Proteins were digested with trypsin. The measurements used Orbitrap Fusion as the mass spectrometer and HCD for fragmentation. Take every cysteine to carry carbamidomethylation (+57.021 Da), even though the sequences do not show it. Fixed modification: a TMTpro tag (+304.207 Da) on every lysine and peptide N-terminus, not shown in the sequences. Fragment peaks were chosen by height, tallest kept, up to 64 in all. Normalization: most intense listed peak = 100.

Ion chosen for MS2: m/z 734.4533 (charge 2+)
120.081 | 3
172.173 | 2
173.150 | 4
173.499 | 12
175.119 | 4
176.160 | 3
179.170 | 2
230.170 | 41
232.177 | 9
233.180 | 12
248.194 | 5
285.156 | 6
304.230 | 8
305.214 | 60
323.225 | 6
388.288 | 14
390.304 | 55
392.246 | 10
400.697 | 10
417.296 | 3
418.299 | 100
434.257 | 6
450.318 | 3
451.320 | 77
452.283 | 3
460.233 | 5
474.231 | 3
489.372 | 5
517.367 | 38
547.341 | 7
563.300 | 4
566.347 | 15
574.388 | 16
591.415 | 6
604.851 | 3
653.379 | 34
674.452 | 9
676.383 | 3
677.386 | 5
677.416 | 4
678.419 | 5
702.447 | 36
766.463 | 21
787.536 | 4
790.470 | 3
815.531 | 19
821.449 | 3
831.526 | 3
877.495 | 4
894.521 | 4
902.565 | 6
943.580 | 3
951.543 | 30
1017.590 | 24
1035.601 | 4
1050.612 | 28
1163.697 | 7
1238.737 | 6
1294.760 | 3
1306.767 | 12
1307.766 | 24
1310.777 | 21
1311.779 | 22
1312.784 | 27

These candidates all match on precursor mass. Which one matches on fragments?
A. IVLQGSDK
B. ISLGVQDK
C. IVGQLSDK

IVGQLSDK, choice C.

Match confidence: secure, 99%
Peak annotations: 285.156 [VGQ internal]; 305.214 [intact tag]; 390.304 [a1]; 418.299 [b1]; 451.320 [y1]; 489.372 [a2]; 517.367 [b2]; 566.347 [y2]; 574.388 [b3]; 653.379 [y3]; 674.452 [a4]; 702.447 [b4]; 766.463 [y4]; 787.536 [a5]; 815.531 [b5]; 877.495 [y5-NH3]; 894.521 [y5]; 902.565 [b6]; 951.543 [y6]; 1017.590 [b7]; 1050.612 [y7]